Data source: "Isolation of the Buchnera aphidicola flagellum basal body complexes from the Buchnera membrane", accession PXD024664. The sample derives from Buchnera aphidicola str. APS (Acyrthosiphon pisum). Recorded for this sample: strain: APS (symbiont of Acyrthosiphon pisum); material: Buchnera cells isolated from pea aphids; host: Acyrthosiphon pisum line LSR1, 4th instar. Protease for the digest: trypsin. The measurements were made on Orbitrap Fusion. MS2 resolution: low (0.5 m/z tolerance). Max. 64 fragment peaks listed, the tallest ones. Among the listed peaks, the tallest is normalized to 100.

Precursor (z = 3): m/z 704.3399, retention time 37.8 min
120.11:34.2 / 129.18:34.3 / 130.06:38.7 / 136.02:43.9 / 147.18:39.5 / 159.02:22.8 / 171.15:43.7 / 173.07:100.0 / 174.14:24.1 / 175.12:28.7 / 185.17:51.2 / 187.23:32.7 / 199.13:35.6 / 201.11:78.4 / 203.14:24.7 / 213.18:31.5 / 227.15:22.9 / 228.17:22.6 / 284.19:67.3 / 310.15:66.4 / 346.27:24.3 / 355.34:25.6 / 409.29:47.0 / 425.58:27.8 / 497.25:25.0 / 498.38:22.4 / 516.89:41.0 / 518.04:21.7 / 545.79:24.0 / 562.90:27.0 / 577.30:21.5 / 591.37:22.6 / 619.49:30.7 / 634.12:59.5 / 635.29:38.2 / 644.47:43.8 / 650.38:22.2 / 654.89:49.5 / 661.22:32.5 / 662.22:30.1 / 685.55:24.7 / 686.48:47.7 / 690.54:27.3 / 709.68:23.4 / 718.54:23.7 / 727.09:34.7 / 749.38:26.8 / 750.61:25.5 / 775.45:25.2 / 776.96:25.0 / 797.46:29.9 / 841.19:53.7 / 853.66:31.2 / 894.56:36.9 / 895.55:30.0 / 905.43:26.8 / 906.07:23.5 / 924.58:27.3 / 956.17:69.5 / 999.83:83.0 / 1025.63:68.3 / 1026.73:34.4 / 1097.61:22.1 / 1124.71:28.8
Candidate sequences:
1) ISTEDINQIC[Carbamidomethyl]HDYIVYK [firm]
Formula: C93H143N23O31S
Theoretical neutral mass: 2110.0041 Da
Precursor error: -3.0 ppm
Backbone bonds with an ion: 10 of 16
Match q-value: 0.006
Protein match: Methionine aminopeptidase (map, P57324)
Residues whose order the peaks leave open: D5-I6, N7-I9, C10-D12, Y13-I14
Peak annotations: a2 at 173.07, y16++ at 999.83, b2 at 201.11, y15++ at 956.17, b3-H2O at 284.19, y2 at 310.15, y13++ at 841.19, y3 at 409.29, Imm-Y at 136.02, y1 at 147.18, y11++ at 727.09, y1-H2O at 129.18, y14++ at 905.43, y5 at 685.55, y8 at 1097.61